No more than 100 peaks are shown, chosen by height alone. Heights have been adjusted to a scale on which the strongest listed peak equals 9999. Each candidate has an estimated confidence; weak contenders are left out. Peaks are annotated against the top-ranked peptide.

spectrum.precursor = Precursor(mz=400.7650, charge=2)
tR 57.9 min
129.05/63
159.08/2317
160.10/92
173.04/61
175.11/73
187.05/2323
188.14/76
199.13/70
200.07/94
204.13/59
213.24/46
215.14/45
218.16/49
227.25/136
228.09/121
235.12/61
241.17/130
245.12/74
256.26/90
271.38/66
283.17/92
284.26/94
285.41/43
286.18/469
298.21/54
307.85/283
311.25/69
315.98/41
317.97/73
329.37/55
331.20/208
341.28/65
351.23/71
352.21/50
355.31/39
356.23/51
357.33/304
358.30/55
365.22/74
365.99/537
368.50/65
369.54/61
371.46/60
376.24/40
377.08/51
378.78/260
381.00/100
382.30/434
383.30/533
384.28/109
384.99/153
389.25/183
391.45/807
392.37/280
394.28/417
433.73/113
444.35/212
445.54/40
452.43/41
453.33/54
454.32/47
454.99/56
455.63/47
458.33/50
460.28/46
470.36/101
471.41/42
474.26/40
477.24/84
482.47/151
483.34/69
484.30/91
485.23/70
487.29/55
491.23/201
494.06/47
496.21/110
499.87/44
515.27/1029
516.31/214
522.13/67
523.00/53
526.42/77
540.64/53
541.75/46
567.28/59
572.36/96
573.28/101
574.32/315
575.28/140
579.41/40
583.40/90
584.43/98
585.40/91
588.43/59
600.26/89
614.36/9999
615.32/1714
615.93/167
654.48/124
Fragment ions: y3 331.20, y4 444.35, y5 515.27, y6 614.36, y6++ 307.85, b2 187.05, b3 286.18, a2 159.08, p-H2O++ 391.45, y4 M+1 445.54, y5 M+1 516.31, y6 M+1 615.32
Candidate: SVVALIAK [99%]
Matched intensity: 68%
Bonds covered: 4 of 7
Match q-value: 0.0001
Organism: Magallana gigas
Measured neutral mass: 799.515 Da

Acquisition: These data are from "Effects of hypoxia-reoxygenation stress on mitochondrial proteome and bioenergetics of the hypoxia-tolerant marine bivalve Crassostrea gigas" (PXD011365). The sample was obtained from Magallana gigas. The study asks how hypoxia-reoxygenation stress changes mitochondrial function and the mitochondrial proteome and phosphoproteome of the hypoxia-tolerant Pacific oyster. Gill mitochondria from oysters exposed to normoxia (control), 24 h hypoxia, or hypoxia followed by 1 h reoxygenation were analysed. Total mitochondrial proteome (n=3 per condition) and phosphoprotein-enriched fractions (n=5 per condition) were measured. Conditions of this sample: material: gill mitochondria; extract: phosphoprotein-enriched mitochondrial proteins. The protease here was trypsin. Precursors were fragmented using CID. Expect fragment mass errors of up to 0.5 m/z.